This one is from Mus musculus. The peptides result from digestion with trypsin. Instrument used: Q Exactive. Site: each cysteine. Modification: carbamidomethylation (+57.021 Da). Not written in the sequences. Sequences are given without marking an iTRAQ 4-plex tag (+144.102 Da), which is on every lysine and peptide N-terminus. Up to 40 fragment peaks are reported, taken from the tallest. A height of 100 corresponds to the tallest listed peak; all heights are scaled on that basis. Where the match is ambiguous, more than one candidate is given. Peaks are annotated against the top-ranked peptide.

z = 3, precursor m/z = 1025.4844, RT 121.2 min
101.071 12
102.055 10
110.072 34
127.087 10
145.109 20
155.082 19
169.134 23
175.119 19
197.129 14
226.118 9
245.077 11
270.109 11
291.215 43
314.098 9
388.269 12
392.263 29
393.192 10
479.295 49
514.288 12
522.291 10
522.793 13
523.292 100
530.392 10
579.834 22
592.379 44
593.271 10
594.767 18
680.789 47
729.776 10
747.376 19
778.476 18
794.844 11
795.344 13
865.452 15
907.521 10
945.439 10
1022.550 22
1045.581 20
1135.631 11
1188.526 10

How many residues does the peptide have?
Residue count: 25.

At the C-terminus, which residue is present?
Lysine, written K.

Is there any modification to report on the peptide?
Yes, it carries phosphorylation on S6.

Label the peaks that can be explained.
- y1 +K, 291.22
- y2 +T, 392.26
- y3 +S, 479.30
- y4 +L, 592.38
- y6 +SV, 778.48
- y7 +E, 907.52
- y8 +D, 1022.55
- y9 +I, 1135.63
- b5, 747.38
- b11++, 729.78
- b7-H3PO4, 945.44
- b9-H3PO4, 1188.53
- b9-H3PO4++, 594.77
- b11-H3PO4++, 680.79
- b13-H3PO4++, 794.84
- internal GP-CO, 127.09
- internal GP, 155.08
- internal PV-CO, 169.13
- internal PV, 197.13
- internal ED, 245.08
- internal DGP, 270.11
- Q immonium, 101.07
- E immonium, 102.06
- whole tag, 145.11
- b13-H3PO4++ iso1, 795.34

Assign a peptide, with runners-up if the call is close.
TRTEDS(ph)EQDGDLDGPVIDESVLSTK
Confidence in the match: confident
Competing matches: nothing close

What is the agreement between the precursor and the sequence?
The calculated m/z is 1025.4813, so the error is +3.0 ppm.

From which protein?
Terminal uridylyltransferase 7 (Tut7, Q5BLK4), residues 188 to 212.

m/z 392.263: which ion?
Ion y2 is the peak at m/z 392.263: the last 2 residues (TK), charge 1+.

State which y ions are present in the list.
y1, y2, y3, y4, y6, y7, y8 and y9.